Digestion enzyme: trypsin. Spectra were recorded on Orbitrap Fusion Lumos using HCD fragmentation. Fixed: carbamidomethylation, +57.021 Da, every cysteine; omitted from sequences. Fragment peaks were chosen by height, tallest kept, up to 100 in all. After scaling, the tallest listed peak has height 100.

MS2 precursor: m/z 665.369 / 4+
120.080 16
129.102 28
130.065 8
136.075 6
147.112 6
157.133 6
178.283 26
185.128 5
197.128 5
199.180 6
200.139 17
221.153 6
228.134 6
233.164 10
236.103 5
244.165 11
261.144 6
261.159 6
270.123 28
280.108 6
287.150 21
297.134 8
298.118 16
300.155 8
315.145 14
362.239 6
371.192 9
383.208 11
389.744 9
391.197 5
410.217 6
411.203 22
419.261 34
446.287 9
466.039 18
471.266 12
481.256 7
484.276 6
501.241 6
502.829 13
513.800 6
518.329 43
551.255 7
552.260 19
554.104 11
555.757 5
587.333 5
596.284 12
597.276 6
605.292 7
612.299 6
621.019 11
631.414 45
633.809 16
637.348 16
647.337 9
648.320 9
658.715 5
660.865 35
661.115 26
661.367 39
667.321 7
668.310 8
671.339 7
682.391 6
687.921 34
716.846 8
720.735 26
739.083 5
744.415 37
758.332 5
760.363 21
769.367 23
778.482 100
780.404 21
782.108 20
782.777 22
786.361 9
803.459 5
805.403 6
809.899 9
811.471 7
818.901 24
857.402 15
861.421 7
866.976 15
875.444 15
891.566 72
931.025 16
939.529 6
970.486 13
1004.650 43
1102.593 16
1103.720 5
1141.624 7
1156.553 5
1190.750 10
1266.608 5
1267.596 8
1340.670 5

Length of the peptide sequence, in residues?
24 residues long.

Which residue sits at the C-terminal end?
Lysine, symbol K.

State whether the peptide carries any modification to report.
The answer is no.

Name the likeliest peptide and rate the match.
{"QWLADALKENDPSSVLLFLVGSKK": 0.99}

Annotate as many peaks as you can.
mz,ion
147.11,y1+
362.24,y3+
419.26,y4+
518.33,y5+
631.41,y6+
778.48,y7+
389.74,y7++
891.57,y8+
446.29,y8++
1004.65,y9+
502.83,y9++
1103.72,y10+
1190.75,y11+
687.92,y13++
866.98,y16++
931.03,y17++
621.02,y17+++
658.72,y18+++
682.39,y19+++
720.74,y20+++
744.42,y21+++
782.11,y22+++
315.15,b2+
129.10,y1-H2O+
297.13,b2-H2O+
298.12,b2-NH3+
410.22,b3-H2O+
411.20,b3-NH3+
481.26,b4-H2O+
596.28,b5-H2O+
667.32,b6-H2O+
668.31,b6-NH3+
780.40,b7-H2O+
1266.61,b11-H2O+
1267.60,b11-NH3+
633.81,b11-H2O++
769.37,b14-H2O++
818.90,b15-H2O++
875.44,b16-H2O++
287.15,a2+
660.87,p-H2O++++
661.12,p-NH3++++
157.13,int. LA-CO
185.13,int. LA
233.16,int. LF-CO
261.16,int. LF
300.16,int. LAD
371.19,int. LADA
484.28,int. PSSVL
120.08,imm F
661.37,p-NH3++++ iso1

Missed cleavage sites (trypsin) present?
The sequence shows 2: after K8 and K23.